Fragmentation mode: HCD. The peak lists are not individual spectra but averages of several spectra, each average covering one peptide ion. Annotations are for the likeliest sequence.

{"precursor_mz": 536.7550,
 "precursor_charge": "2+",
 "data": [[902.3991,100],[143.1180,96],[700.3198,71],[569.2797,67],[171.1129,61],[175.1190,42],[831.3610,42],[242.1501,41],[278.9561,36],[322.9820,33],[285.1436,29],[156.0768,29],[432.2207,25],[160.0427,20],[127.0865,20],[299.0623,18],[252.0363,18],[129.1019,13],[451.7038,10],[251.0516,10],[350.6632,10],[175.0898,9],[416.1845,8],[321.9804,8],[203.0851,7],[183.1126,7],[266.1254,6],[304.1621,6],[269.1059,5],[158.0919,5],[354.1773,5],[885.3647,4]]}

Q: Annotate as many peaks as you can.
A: [(175.1190, "y1"), (304.1621, "y2"), (432.2207, "y3"), (569.2797, "y4"), (285.1436, "y4^2"), (700.3198, "y5"), (350.6632, "y5^2"), (831.3610, "y6"), (416.1845, "y6^2"), (902.3991, "y7"), (451.7038, "y7^2"), (171.1129, "b2"), (242.1501, "b3"), (158.0919, "y1-NH3"), (885.3647, "y7-NH3"), (143.1180, "a2"), (175.0898, "int AM-CO"), (203.0851, "int AM"), (266.1254, "int HQ"), (269.1059, "int MH")]

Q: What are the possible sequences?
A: AVAMMHQER, probability 0.99

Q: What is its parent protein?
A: Serpin B7 (SERPINB7, O75635), residues 204 to 212.

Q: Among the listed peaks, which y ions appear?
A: y1, y2, y3, y4, y5, y6 and y7.

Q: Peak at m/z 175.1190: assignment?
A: The ion y1 accounts for m/z 175.1190: the last residue (R), charge 1+.